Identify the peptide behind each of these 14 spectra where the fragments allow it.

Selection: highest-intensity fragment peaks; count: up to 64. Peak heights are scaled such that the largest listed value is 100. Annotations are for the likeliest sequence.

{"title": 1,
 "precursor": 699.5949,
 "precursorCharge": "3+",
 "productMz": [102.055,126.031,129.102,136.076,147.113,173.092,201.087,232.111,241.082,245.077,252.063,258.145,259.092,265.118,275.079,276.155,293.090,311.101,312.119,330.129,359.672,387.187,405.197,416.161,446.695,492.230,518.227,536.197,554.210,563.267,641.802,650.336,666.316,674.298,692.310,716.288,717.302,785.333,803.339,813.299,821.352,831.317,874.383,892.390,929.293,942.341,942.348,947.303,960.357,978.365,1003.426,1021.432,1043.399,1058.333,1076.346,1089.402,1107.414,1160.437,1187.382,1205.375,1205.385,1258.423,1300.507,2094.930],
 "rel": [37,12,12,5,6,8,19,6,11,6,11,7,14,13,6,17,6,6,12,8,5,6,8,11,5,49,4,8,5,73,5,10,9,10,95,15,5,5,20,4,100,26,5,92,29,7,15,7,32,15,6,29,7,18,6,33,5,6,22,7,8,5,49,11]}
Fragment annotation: 147.113 y1, 276.155 y2, 405.197 y3, 492.230 y4, 563.267 y5, 692.310 y6, 821.352 y7, 892.390 y8, 446.695 y8^2, 1021.432 y9, 947.303 b7, 1076.346 b8, 1205.385 b9, 129.102 y1-18, 258.145 y2-18, 387.187 y3-18, 674.298 y6-18, 803.339 y7-18, 874.383 y8-18, 1003.426 y9-18, 518.227 b4-18, 929.293 b7-18, 978.365 b8-98, 1058.333 b8-18, 1107.414 b9-98, 1187.382 b9-18, 554.210 b9-98^2, 1258.423 b10-18, 102.055 a1, 265.118 a2, 173.092 int(EA-28), 201.087 int(EA), 241.082 int(EE-18), 245.077 int(ED), 259.092 int(EE), 312.119 int(EEA-18), 330.129 int(EEA), 136.076 imm. Y
Best candidate: EYKDS(+79.97)EDEEAEEASEEK
How sure: 0.99
Other contenders: n/a
Calculated mass: 2095.7631 Da; Error: -0.1 ppm; Protein's organism: Exaiptasia diaphana

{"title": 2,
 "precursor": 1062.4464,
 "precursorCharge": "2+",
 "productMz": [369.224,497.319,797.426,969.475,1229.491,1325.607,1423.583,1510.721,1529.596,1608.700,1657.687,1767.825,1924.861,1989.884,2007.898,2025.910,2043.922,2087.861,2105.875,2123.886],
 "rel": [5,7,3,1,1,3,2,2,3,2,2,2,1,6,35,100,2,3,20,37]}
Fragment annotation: 369.224 y3, 497.319 y4, 797.426 y7, 969.475 y9, 1423.583 y13, 1608.700 y15, 1325.607 y13-98, 1510.721 y15-98, 1767.825 y17-98, 1229.491 b12-98, 1529.596 b15-98, 1657.687 b16-98, 2123.886 precursor
Best candidate: EEQEGKGTES(+79.97)GDNADKPPR
How sure: 0.60
Other contenders: EEQEGKGT(+79.97)ESGDNADKPPR (confidence 0.30)
The doubt is over which residue is modified.
Protein's organism: Exaiptasia diaphana

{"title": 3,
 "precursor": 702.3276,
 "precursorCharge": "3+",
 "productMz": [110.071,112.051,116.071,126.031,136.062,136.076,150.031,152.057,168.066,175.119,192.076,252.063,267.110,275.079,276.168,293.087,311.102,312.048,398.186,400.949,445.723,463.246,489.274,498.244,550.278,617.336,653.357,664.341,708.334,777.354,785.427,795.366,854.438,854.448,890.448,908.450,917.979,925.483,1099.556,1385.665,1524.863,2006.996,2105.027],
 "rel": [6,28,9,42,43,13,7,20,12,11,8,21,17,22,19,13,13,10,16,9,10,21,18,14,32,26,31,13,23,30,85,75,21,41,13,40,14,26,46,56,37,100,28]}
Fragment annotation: 175.119 y1, 276.168 y2, 489.274 y4, 617.336 y5, 785.427 y7, 267.110 b2, 708.334 b6, 795.366 b7, 398.186 b7^2, 908.450 b8, 498.244 b9^2, 854.448 y8-98, 925.483 y9-98, 463.246 y9-98^2, 1099.556 y11-98, 550.278 y11-98^2, 777.354 b7-18, 445.723 b8-18^2, 110.071 imm. H
Best candidate: HELVNDSLSSAS(+79.97)PAQNVTR
How sure: 0.99
Other contenders: n/a
Calculated mass: 2103.9586 Da; Error: +1.1 ppm; Protein's organism: Exaiptasia diaphana

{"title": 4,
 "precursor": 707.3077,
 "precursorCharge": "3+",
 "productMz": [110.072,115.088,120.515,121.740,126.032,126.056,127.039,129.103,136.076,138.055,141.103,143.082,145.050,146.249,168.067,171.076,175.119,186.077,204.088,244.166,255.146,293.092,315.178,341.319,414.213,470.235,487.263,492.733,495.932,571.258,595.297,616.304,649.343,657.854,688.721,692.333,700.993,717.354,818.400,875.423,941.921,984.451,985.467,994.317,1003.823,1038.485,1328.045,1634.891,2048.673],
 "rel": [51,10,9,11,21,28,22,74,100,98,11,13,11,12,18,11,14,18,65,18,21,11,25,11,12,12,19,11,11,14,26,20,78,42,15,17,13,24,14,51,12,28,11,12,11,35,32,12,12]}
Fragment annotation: 175.119 y1, 487.263 y4, 616.304 y5, 717.354 y6, 818.400 y7, 875.423 y8, 1038.485 y9, 315.178 b3, 255.146 y2-17, 470.235 y4-17, 595.297 b6-98, 984.451 b9-98, 492.733 b9-98^2, 136.076 imm. Y
Best candidate: GTRPNS(+79.97)PYEYGTTENTPR
How sure: 0.98
Other contenders: n/a
Calculated mass: 2118.9008 Da; Error: +0.2 ppm

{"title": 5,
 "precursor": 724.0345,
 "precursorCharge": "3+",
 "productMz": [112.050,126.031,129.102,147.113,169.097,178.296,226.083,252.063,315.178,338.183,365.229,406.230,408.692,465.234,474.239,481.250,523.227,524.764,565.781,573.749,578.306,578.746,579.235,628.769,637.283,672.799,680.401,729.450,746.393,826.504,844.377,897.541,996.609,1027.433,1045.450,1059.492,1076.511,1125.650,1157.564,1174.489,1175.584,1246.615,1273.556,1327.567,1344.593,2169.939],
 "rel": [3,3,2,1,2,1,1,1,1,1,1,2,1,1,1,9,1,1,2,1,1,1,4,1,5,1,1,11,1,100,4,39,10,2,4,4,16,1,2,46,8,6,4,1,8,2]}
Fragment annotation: 147.113 y1, 406.230 y4, 729.450 y7, 365.229 y7^2, 826.504 y8, 897.541 y9, 996.609 y10, 1125.650 y11, 315.178 b3, 844.377 b8, 1045.450 b10, 523.227 b10^2, 1174.489 b11, 1273.556 b12, 637.283 b12^2, 1344.593 b13, 672.799 b13^2, 129.102 y1-18, 481.250 b5-98, 578.306 b6-98, 338.183 b7-98^2, 746.393 b8-98, 1027.433 b10-18, 474.239 b10-98^2, 1076.511 b11-98, 578.746 b11-18^2, 1175.584 b12-98, 628.769 b12-17^2, 1246.615 b13-98, 1327.567 b13-17, 169.097 int(AP)
Best candidate: SRAPS(+79.97)PPASNEVAPPLISTAK
How sure: 0.98
Other contenders: n/a
Calculated mass: 2169.0831 Da; Error: -0.7 ppm; Protein's organism: Exaiptasia diaphana

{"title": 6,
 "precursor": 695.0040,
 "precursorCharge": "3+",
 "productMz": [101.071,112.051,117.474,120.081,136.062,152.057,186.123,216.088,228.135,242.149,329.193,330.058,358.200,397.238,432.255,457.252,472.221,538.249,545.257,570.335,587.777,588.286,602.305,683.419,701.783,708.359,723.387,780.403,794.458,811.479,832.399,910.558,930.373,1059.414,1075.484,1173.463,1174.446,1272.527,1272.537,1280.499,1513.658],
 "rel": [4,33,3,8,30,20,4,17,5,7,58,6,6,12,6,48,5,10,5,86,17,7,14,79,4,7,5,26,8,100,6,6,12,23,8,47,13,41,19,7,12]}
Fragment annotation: 329.193 y3, 457.252 y4, 570.335 y5, 683.419 y6, 811.479 y7, 930.373 b7, 1059.414 b8, 1173.463 b9, 1272.527 b10, 1513.658 b12, 794.458 y7-17, 602.305 b5-98, 832.399 b7-98, 1075.484 b9-98, 538.249 b9-98^2, 587.777 b10-98^2, 228.135 int(VQ), 242.149 int(QL), 101.071 imm. Q, 120.081 imm. F
Best candidate: TRQS(+79.97)FTEENVQLIQPGR
How sure: 0.60
Other contenders: T(+79.97)RQSFTEENVQLIQPGR (confidence 0.30); TRQSFT(+79.97)EENVQLIQPGR (confidence 0.05)
The doubt is over which residue is modified.
Protein's organism: Exaiptasia diaphana

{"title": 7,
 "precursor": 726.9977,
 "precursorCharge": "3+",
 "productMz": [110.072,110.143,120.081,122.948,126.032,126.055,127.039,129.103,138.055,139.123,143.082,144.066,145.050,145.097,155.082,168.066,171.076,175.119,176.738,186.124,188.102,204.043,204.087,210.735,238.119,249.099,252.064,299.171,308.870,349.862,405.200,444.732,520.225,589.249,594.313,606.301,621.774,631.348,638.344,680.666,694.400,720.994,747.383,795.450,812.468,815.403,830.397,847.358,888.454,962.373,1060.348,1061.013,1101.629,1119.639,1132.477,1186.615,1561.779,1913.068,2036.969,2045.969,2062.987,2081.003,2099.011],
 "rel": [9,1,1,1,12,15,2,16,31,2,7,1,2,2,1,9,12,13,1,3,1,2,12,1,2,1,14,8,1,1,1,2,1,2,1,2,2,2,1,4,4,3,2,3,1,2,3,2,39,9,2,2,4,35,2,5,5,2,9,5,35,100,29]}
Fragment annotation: 175.119 y1, 186.124 y3^2, 812.468 y7, 1119.639 y10, 249.099 b2, 405.200 b3, 520.225 b4, 1060.348 b9, 694.400 y6-17, 795.450 y7-17, 1101.629 y10-18, 1561.779 y15-98, 589.249 b5-98, 962.373 b9-98, 1132.477 b11-98, 720.994 precursor-18^3, 110.072 imm. H
Best candidate: (-17.03)-QHRDS(+79.97)GSNDGLHTPSRPVR
How sure: 0.70
Other contenders: (-17.03)-QHRDSGS(+79.97)NDGLHTPSRPVR (confidence 0.30)
The doubt is over which residue is modified.

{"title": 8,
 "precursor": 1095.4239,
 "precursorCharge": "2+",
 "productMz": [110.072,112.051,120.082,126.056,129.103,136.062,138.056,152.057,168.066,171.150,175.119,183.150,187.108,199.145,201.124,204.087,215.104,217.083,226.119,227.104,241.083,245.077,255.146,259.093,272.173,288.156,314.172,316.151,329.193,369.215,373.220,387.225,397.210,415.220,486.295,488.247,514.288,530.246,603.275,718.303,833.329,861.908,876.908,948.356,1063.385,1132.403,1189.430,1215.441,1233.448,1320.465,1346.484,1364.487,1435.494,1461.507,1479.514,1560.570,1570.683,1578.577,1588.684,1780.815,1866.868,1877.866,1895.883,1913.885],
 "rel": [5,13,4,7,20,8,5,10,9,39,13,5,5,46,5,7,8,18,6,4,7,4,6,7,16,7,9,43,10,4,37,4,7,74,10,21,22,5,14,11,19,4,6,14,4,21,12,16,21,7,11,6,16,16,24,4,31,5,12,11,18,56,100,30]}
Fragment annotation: 175.119 y1, 272.173 y2, 373.220 y3, 488.247 y4, 603.275 y5, 718.303 y6, 833.329 y7, 948.356 y8, 1063.385 y9, 199.145 b2, 415.220 b4, 514.288 b5, 255.146 y2-17, 1132.403 y10-98, 1233.448 y11-98, 1364.487 y12-98, 1479.514 y13-98, 1578.577 y14-98, 397.210 b4-18, 171.150 a2, 387.225 a4, 486.295 a5, 187.108 int(DV-28), 201.124 int(VT), 215.104 int(DV), 217.083 int(TD), 314.172 int(DVV), 316.151 int(VTD)
Best candidate: VVTDVVDMTS(+79.97)DDDDDDTPR
How sure: 0.95
Other contenders: n/a
Calculated mass: 2188.8355 Da; Error: -1.0 ppm; Protein's organism: Exaiptasia diaphana

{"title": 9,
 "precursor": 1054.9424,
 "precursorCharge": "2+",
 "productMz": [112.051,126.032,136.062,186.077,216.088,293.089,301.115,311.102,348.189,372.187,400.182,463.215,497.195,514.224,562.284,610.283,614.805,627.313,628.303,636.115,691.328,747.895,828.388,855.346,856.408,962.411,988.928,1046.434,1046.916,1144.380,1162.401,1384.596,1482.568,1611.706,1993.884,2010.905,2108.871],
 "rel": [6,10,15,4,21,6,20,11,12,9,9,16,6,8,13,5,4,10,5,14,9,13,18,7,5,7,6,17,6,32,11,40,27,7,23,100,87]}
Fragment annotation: 348.189 y3, 463.215 y4, 562.284 y5, 691.328 y6, 828.388 y7, 1482.568 y13, 855.346 y15^2, 301.115 b3, 400.182 b4, 514.224 b5, 627.313 b6, 1384.596 y13-98, 1611.706 y15-98, 497.195 b5-17, 610.283 b6-17, 372.187 a4, 1046.434 precursor-17^2, 2108.871 precursor
Best candidate: ADNVNLGSDS(+79.97)DIHEVDNSK
How sure: 0.65
Other contenders: ADNVNLGS(+79.97)DSDIHEVDNSK (confidence 0.35)
The doubt is over which residue is modified.

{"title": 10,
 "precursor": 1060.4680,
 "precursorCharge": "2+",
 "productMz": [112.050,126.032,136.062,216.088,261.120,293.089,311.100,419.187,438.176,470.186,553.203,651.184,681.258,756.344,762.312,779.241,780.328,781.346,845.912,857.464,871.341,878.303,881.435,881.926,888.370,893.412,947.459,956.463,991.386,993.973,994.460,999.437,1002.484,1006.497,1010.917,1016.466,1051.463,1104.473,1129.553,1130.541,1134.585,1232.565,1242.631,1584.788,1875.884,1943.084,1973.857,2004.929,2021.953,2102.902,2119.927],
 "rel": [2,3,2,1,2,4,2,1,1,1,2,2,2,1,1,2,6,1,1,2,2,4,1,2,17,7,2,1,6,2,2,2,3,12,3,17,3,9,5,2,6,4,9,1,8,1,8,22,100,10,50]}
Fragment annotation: 261.120 y2, 419.187 y4, 888.370 y8, 1016.466 y9, 1129.553 y10, 1242.631 y11, 1584.788 y14, 651.184 b6, 779.241 b7, 878.303 b8, 991.386 b9, 1104.473 b10, 1232.565 b11, 1973.857 b18, 871.341 y8-17, 999.437 y9-17, 438.176 b5-98, 553.203 b6-98, 681.258 b7-98, 780.328 b8-98, 893.412 b9-98, 1006.497 b10-98, 1134.585 b11-98, 845.912 b16-98^2, 881.435 b17-98^2, 1875.884 b18-98, 1051.463 precursor-18^2, 2119.927 precursor, 470.186 int(PNEE)
Best candidate: SSGS(+79.97)HDQVIIKPNEESANQ
How sure: 0.50
Other contenders: SS(+79.97)GSHDQVIIKPNEESANQ (confidence 0.25); S(+79.97)SGSHDQVIIKPNEESANQ (confidence 0.20)
The doubt is over which residue is modified.
Protein's organism: Exaiptasia diaphana

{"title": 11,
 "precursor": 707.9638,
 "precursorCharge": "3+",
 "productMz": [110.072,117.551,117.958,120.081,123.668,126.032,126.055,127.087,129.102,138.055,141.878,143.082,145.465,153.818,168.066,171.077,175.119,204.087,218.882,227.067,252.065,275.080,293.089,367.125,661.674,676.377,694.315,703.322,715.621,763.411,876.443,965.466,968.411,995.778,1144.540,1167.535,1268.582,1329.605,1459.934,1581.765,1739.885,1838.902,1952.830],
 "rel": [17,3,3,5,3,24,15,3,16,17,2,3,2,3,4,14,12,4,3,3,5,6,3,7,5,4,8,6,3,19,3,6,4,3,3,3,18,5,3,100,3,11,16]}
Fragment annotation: 175.119 y1, 676.377 y5, 763.411 y6, 965.466 y8, 1167.535 y10, 1268.582 y11, 703.322 y12^2, 968.411 y16^2, 694.315 y12-18^2, 110.072 imm. H, 120.081 imm. F
Best candidate: VSEAS(+79.97)YHTSDSDSPEKFR
How sure: 0.45
Other contenders: VS(+79.97)EASYHTSDSDSPEKFR (confidence 0.35); VSEASY(+79.97)HTSDSDSPEKFR (confidence 0.05)
The doubt is over which residue is modified.
Protein's organism: Exaiptasia diaphana

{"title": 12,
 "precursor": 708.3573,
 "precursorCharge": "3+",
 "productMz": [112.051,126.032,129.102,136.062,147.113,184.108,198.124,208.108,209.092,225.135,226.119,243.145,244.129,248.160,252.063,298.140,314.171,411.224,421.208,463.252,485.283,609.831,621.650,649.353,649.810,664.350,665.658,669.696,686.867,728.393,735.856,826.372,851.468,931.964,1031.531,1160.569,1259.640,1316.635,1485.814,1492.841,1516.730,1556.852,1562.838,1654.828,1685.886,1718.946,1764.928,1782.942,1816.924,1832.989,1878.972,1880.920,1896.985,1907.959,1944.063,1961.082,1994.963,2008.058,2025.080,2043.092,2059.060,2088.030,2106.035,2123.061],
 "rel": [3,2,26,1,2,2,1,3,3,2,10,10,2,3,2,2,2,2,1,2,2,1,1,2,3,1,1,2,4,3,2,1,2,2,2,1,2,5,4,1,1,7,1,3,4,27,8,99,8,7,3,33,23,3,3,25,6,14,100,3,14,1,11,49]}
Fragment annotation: no ion series assigned
Best candidate: not identified

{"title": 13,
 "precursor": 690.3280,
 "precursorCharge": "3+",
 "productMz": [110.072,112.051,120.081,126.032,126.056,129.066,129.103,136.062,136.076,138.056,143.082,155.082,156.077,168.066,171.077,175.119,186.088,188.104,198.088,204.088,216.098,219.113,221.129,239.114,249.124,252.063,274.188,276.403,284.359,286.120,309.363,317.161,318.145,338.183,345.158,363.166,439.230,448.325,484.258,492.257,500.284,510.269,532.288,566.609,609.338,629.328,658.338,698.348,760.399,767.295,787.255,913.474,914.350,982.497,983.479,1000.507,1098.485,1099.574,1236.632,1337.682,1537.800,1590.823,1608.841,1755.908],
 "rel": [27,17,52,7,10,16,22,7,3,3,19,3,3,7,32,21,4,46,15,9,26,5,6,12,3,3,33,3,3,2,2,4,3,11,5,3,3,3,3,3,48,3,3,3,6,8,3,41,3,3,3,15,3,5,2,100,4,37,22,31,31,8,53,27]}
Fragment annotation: 175.119 y1, 274.188 y2, 500.284 y4, 629.328 y5, 1098.485 y9, 216.098 b2, 363.166 b3, 698.348 y6-98, 913.474 y8-98, 1000.507 y9-98, 1099.574 y10-98, 1236.632 y11-98, 1337.682 y12-98, 1537.800 y14-98, 1608.841 y15-98, 1755.908 y16-98, 198.088 b2-18, 345.158 b3-18, 188.104 a2, 219.113 int(FA), 221.129 int(TF-28), 239.114 int(TH), 249.124 int(TF), 338.183 int(VTH), 439.230 int(TVTH), 110.072 imm. H, 120.081 imm. F
Best candidate: NTFATVTHVSSKS(+79.97)EPEVR
How sure: 0.95
Other contenders: n/a
Calculated mass: 2067.9626 Da; Error: -0.2 ppm; Protein's organism: Exaiptasia diaphana

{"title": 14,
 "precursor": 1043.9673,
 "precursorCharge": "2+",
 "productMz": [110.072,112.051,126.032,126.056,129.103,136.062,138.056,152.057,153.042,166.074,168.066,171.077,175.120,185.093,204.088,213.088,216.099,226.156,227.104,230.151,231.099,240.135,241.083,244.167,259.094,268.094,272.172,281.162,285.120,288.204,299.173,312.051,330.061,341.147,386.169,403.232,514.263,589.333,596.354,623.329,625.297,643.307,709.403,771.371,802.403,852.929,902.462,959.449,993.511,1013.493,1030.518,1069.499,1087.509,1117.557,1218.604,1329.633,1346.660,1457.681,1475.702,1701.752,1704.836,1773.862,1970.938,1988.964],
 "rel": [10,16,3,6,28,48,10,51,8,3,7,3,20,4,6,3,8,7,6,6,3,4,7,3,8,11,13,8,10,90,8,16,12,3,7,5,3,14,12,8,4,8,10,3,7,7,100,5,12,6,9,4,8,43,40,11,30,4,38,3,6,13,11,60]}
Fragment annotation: 175.120 y1, 288.204 y2, 403.232 y3, 589.333 y5, 902.462 y8, 1030.518 y9, 1117.557 y10, 1218.604 y11, 1346.660 y12, 1475.702 y13, 802.403 y14^2, 1704.836 y15, 852.929 y15^2, 216.099 b2, 1013.493 y9-17, 1329.633 y12-17, 1773.862 y16-98, 285.120 b3-98, 386.169 b4-98, 514.263 b5-98, 643.307 b6-98, 771.371 b7-98, 959.449 b9-98, 1087.509 b10-98, 1701.752 b16-98, 185.093 int(PS), 230.151 int(TK)
Best candidate: SQS(+79.97)TKEQTSQPSESVDLR
How sure: 0.80
Other contenders: S(+79.97)QSTKEQTSQPSESVDLR (confidence 0.20)
The doubt is over which residue is modified.
Protein's organism: Exaiptasia diaphana

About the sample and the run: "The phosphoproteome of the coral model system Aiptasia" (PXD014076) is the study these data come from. Biological source: Exaiptasia diaphana. Phosphoproteomics of the sea anemone Aiptasia comparing aposymbiotic (symbiont-free) and symbiotic anemones. Urea lysis, FASP trypsin/Lys-C digestion, high pH reversed-phase fractionation, TiO2 phosphopeptide enrichment, nanoLC on C18 with Q Exactive HF (DDA) or Orbitrap Fusion Lumos (DIA). Cleavage enzyme: trypsin. Fragment peaks have been charge-reduced to 1+ wherever their charge could be determined.